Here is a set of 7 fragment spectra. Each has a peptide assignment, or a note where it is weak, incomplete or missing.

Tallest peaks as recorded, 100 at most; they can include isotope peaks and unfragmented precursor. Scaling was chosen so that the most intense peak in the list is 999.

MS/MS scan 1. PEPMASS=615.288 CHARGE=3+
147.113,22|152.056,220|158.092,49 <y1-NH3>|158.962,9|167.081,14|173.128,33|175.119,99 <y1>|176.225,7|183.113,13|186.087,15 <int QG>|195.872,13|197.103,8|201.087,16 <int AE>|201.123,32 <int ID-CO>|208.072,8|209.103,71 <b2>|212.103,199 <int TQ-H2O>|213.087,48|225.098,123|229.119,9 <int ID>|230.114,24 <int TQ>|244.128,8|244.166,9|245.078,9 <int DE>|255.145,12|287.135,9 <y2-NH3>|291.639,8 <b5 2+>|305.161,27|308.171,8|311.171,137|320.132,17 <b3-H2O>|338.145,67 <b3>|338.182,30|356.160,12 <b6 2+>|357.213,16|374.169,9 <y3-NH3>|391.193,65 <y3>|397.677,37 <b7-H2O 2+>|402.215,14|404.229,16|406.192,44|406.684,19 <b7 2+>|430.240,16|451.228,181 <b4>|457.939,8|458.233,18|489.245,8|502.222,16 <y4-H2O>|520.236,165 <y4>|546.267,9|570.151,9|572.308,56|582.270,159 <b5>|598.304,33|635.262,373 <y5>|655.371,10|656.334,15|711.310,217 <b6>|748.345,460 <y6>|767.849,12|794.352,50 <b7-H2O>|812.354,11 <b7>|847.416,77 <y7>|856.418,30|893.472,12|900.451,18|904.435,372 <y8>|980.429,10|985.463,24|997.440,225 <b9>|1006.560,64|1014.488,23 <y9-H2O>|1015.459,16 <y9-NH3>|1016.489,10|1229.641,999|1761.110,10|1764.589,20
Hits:
1. HAEIMETQGVIDESER (firm, 99%)
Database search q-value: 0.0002
Observed mass: 1842.842 Da

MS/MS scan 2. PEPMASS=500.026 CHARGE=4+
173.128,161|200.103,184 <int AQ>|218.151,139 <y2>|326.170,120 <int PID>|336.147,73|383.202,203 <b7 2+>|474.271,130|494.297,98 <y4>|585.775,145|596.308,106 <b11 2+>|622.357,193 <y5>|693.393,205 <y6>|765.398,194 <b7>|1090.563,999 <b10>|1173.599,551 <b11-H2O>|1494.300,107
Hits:
1. VVDRHGTPIDTLAQYLAK (good, 90%)
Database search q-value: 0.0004
Observed mass: 1996.075 Da

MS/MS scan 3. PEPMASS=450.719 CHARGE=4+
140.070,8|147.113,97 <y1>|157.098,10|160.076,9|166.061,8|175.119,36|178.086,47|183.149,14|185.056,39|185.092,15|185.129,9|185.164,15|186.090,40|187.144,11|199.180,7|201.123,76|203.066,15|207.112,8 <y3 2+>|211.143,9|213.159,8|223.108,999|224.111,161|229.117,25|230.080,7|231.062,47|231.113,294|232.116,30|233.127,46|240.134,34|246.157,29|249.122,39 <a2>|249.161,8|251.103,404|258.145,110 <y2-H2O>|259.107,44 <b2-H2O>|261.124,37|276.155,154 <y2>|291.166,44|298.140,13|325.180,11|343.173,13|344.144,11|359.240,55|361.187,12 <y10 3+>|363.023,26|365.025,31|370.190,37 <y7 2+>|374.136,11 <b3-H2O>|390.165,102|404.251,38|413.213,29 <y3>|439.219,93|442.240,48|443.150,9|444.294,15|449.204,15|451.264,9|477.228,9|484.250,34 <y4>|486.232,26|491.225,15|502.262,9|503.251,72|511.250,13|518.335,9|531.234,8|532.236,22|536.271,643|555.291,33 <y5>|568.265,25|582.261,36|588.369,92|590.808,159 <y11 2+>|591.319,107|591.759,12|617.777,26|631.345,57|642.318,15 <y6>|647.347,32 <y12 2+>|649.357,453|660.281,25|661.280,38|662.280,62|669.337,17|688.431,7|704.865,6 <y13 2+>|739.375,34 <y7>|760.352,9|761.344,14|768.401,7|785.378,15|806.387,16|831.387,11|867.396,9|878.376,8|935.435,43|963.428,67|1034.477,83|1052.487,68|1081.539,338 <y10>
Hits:
1. EFDDLVARDPSAAHEK (firm, 99%)
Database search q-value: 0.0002
Observed mass: 1798.847 Da

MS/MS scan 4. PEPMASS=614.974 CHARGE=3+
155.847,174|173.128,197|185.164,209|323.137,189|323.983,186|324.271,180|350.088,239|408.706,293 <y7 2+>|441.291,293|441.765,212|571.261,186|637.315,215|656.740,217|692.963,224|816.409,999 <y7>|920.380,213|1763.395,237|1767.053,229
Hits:
1. AQSPATPSSSLPTDIENK (tentative, 60%)
Observed mass: 1841.900 Da

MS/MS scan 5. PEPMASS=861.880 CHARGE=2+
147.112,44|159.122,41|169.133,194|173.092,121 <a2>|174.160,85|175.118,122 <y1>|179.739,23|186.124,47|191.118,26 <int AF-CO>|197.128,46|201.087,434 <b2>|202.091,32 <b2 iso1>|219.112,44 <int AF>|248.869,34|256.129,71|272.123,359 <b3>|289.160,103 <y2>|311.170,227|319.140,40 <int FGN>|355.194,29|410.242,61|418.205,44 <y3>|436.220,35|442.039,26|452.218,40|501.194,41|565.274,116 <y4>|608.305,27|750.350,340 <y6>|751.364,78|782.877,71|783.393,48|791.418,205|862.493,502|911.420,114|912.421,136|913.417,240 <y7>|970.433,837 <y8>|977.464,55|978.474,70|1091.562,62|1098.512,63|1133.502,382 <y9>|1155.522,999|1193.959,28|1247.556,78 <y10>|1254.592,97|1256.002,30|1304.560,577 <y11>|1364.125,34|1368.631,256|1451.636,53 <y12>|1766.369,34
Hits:
1. AEAFGNYGYGQFENR (firm, 99%)
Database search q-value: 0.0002
Observed mass: 1721.745 Da

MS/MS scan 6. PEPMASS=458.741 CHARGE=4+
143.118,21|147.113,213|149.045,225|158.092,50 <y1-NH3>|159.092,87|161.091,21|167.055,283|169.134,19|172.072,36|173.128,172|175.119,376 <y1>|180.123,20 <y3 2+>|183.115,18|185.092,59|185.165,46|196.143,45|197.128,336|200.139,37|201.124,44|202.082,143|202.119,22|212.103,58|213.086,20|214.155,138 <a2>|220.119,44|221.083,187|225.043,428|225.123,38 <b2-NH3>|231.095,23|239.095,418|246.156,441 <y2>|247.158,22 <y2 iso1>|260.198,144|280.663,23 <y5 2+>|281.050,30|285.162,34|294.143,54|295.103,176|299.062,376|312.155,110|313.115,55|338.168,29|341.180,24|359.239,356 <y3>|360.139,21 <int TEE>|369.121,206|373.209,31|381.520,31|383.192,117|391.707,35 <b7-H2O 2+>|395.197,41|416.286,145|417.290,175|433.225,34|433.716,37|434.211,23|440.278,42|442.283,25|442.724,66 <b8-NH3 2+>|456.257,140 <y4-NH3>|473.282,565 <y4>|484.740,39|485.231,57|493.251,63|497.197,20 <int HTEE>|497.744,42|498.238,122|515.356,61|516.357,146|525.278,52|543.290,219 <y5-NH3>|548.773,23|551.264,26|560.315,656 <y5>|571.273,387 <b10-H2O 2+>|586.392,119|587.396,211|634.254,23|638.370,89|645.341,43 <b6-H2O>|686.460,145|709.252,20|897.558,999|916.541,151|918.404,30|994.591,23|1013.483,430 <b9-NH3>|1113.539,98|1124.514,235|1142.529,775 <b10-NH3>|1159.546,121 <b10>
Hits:
1. QIGNLHHTEEISNLAR (good, 90%)
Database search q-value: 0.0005
Observed mass: 1830.935 Da

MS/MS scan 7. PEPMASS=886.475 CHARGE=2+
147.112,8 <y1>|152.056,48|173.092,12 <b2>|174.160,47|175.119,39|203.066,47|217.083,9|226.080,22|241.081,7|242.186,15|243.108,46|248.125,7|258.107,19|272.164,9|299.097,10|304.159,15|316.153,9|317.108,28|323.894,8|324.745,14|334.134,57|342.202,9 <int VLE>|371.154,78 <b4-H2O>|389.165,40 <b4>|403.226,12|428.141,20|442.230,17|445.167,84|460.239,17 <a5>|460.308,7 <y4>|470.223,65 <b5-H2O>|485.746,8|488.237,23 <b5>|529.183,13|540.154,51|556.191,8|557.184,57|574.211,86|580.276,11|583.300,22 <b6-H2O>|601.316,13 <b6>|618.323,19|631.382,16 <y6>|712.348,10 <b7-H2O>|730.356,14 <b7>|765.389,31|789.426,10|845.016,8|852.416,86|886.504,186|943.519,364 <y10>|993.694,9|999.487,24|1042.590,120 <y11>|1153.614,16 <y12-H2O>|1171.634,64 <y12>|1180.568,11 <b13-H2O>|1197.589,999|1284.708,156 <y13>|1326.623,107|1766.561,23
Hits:
1. ATDTVLEVGPGTGNLTVK (good, 90%)
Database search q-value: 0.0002
Observed mass: 1770.935 Da

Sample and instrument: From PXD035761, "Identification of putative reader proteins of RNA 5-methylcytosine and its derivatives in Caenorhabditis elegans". The sample analysed here came from Caenorhabditis elegans. Cleavage enzyme: trypsin. These spectra were measured on Q Exactive. These are deconvoluted peaks, so an ion of higher charge, the precursor included, can appear at its 1+ m/z.